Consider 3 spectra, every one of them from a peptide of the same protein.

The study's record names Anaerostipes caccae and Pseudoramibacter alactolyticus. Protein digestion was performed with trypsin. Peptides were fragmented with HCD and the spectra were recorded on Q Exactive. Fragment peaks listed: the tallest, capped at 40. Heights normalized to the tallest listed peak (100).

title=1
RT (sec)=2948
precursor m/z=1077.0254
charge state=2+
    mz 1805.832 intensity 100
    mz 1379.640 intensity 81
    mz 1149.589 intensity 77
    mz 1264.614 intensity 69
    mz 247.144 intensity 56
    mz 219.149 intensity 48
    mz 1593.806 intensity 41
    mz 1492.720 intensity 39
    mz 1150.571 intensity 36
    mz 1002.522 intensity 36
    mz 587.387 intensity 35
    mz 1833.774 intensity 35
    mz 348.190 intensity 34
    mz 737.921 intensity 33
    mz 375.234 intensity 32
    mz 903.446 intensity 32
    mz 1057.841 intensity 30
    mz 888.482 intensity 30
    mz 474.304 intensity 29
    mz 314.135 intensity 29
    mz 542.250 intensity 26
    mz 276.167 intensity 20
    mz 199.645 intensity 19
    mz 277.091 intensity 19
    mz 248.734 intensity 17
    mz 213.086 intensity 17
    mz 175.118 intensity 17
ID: FVTPDTLDDFNEGDIVVTR (near certain)
Peak annotations: y(1)+ 175.118, int PD 213.086, a(2)+ 219.149, b(2)+ 247.144, y(2)+ 276.167, int TPD 314.135, b(3)+ 348.190, y(3)+ 375.234, y(4)+ 474.304, y(5)+ 587.387, y(8)+ 888.482, y(9)+ 1002.522, y(10)+ 1149.589, y(11)+ 1264.614, y(12)+ 1379.640, y(13)+ 1492.720, y(16)+ 1805.832

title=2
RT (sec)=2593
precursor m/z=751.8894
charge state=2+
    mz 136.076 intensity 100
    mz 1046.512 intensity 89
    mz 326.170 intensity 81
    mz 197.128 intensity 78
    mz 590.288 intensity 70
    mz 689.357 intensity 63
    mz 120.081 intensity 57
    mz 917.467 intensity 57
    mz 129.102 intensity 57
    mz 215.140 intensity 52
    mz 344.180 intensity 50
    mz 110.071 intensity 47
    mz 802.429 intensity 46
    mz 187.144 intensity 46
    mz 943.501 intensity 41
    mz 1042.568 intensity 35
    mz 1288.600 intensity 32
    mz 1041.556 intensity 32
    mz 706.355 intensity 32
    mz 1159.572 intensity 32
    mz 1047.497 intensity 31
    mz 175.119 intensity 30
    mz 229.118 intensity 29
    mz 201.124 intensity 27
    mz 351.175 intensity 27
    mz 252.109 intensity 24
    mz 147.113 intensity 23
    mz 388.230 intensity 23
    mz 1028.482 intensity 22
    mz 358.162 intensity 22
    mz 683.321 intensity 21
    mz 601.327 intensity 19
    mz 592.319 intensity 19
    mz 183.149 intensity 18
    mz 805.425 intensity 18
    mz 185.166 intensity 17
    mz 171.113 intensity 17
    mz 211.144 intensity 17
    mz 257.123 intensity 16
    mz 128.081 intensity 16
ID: ITEIEDLVSDVNR (near certain)
Peak annotations: y(1)+ 175.119, a(2)+ 187.144, b(2)-H2O+ 197.128, int DL-CO 201.124, b(2)+ 215.140, int DL 229.118, b(3)-H2O+ 326.170, b(3)+ 344.180, int IED 358.162, y(3)+ 388.230, y(5)+ 590.288, b(6)-H2O+ 683.321, y(6)+ 689.357, y(8)+ 917.467, y(9)+ 1046.512

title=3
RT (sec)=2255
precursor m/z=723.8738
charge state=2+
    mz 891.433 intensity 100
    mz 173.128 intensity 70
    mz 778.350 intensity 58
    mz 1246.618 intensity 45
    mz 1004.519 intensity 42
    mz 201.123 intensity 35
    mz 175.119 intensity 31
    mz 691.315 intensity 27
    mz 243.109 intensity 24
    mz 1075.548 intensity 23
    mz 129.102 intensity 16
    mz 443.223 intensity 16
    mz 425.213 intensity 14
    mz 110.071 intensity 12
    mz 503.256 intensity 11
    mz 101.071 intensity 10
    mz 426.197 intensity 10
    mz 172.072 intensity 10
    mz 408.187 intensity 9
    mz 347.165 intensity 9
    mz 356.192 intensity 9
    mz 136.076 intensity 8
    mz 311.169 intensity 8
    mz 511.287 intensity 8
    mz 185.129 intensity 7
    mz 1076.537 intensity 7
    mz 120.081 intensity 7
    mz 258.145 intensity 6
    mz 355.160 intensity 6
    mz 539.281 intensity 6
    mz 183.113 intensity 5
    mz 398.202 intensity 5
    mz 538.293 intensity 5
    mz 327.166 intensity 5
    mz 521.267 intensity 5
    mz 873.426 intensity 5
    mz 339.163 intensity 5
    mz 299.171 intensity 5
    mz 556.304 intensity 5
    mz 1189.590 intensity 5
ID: TVGNAILSGMGVGDR (near certain)
Peak annotations: int GN 172.072, a(2)+ 173.128, y(1)+ 175.119, b(2)-H2O+ 183.113, int AI 185.129, b(2)+ 201.123, int GNA 243.109, b(3)+ 258.145, int NAI 299.171, y(3)+ 347.165, b(4)-NH3+ 355.160, int GNAI 356.192, b(5)-H2O+ 425.213, b(5)-NH3+ 426.197, b(5)+ 443.223, y(5)+ 503.256, b(6)-H2O+ 538.293, b(6)-NH3+ 539.281, b(6)+ 556.304, y(7)+ 691.315, y(8)+ 778.350, y(9)-H2O+ 873.426, y(9)+ 891.433, y(10)+ 1004.519, y(11)+ 1075.548, y(12)+ 1189.590, y(13)+ 1246.618

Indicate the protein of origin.
Pyruvate kinase (pyk, E6MFV3, Pseudoramibacter alactolyticus).

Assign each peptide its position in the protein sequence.
ITEIEDLVSDVNR (427-439), TVGNAILSGMGVGDR (474-488), FVTPDTLDDFNEGDIVVTR (496-514).

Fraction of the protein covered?
The peptides cover 47 of the 588 residues, i.e. 8%.